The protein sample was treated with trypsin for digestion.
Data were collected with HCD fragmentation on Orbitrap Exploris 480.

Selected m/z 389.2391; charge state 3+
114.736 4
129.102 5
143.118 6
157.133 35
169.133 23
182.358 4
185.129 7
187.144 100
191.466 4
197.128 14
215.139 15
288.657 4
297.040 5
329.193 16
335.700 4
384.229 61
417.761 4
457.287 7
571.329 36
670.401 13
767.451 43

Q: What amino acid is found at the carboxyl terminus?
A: Arginine (R)

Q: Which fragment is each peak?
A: 157.133 [int LA-CO], 185.129 [int LA], 187.144 [a2], 197.128 [b2-H2O], 215.139 [b2], 329.193 [y3], 335.700 [y6^2+], 384.229 [y7^2+], 457.287 [y4], 571.329 [y5], 670.401 [y6], 767.451 [y7]

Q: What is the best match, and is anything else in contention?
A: TLAIPVNKPGR
Confidence: 99%